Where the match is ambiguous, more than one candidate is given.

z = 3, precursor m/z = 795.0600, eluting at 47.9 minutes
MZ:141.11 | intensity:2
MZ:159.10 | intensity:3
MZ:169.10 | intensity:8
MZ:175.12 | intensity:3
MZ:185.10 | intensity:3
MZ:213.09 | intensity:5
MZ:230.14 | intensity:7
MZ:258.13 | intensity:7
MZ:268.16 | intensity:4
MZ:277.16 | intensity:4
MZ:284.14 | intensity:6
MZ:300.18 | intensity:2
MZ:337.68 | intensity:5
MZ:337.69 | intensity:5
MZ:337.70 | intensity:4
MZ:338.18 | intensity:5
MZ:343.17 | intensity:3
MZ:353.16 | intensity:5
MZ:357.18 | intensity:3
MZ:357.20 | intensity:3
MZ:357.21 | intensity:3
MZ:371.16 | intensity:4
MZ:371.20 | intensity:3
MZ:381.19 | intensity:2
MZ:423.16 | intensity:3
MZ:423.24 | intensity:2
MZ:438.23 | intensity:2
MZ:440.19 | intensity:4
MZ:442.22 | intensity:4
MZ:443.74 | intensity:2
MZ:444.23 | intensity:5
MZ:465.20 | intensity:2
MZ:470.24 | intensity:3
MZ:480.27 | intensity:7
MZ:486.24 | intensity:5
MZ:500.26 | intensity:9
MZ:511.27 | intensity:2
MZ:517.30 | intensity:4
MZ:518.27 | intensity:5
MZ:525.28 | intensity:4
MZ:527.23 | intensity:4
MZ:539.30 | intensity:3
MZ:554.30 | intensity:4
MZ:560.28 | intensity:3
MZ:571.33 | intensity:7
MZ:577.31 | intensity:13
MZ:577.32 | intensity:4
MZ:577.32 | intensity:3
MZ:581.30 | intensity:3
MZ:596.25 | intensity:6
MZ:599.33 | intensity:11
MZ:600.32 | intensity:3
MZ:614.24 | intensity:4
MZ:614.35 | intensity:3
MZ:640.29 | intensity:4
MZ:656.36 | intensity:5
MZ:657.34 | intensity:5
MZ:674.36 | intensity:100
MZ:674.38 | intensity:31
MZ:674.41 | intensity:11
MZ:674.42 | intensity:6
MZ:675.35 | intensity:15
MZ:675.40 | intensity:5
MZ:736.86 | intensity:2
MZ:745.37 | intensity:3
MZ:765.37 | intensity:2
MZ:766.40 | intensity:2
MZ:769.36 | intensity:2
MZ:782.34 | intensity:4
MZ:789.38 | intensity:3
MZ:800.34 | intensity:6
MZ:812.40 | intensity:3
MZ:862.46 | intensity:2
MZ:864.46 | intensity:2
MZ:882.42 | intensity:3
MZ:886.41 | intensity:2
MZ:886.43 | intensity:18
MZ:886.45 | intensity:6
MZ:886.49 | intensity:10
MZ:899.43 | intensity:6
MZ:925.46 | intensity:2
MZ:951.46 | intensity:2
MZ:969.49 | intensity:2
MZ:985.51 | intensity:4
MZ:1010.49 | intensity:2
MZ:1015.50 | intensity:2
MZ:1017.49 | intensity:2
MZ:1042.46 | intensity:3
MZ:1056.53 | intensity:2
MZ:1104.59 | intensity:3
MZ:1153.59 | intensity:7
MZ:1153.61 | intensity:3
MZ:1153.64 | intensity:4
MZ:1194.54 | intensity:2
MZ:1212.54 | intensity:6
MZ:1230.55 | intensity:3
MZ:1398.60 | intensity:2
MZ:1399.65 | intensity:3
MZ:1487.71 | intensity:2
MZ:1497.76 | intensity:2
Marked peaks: y(1) 175.12, int. PD 213.09, a(2) 230.14, b(2) 258.13, int. PAV 268.16, y(6)++ 337.68, int. SSPA 343.17, b(3) 357.20, int. PDAS 371.16, y(3) 423.24, y(4) 480.27, b(4) 486.24, y(5)-NH3 560.28, a(5) 571.33, y(5) 577.31, b(5)-H2O 581.30, b(5) 599.33, y(6)-H2O 656.36, y(6)-NH3 657.34, y(6) 674.36, y(7) 789.38, b(8) 882.42, y(8) 886.43, b(9)-H2O 951.46, b(9) 969.49, y(9) 985.51, b(10) 1056.53, y(11) 1153.59, b(12)-H2O 1212.54, b(12) 1230.55, b(15) 1497.76
Best hit: WAVELPDASSSSPAVPDPPGFTR (0.99)
PTMs: none; Chemical formula: C107H159N27O35; Precursor error: +3.8 ppm; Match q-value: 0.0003; Residues whose order the peaks leave open: W1-A2, P6-A8, P13-A14, F21-T22

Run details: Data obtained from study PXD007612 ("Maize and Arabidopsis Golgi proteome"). Species in the dataset: Arabidopsis thaliana and Zea mays. Digestion was done with trypsin. Mass spectrometer used: TripleTOF 5600.